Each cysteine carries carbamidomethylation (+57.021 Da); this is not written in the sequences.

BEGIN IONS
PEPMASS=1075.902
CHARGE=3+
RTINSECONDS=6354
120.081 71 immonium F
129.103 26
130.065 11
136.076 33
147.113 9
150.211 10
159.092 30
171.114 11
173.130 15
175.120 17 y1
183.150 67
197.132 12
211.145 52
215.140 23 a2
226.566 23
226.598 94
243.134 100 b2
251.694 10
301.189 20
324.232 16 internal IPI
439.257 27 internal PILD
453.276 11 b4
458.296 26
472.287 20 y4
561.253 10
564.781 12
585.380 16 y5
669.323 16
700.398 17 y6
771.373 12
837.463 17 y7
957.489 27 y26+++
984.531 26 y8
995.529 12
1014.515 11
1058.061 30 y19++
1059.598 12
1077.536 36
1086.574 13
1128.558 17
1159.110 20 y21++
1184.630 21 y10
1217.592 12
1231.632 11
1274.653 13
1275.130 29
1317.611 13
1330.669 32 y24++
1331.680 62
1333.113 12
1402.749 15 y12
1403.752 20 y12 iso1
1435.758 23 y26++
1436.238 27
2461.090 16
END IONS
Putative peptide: LEIPILDDDSPSSLSQLAFSIFHDLPISR
Confidence: 99%
Also possible: none found
Calculated monoisotopic mass: 3224.6605 Da
Backbone bonds with an ion: 14 of 28
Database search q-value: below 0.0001
Protein match: (thale cress) hypothetical protein (At3g20680, A0A384KMG1)
Location: 115-143
Stretches of unproven order: L1-E2, L6-D8, D9-S10, P11-L17, A18-F19, S20-I21, P26-S28

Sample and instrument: Organism: Arabidopsis thaliana. Proteins were digested with trypsin. Fragmentation by HCD; spectra measured on Orbitrap Exploris 240.